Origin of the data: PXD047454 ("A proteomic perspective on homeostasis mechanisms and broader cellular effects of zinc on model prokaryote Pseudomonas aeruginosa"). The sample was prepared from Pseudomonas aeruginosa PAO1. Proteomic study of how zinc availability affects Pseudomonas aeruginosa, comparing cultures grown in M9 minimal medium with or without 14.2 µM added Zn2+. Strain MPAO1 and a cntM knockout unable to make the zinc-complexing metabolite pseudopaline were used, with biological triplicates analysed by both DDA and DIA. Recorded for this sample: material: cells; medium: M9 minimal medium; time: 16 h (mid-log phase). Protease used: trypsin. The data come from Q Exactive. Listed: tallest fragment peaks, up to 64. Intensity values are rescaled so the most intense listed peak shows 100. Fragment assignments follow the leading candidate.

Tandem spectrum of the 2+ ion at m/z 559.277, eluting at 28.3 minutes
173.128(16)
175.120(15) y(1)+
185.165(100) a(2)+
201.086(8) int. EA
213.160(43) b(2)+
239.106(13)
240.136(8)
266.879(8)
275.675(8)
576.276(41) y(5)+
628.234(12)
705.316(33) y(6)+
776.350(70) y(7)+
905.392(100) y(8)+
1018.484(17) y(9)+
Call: VLEAENSAER (firm)
Mods: none
Chemical formula: C45H76N14O19
Theoretical neutral mass: 1116.5411 Da
Intensity explained: 87%
Protein match: Small ribosomal subunit protein bS1 (rpsA, Q9HZ71)
Organism: Pseudomonas aeruginosa
Residues the ladder does not order: N6-E9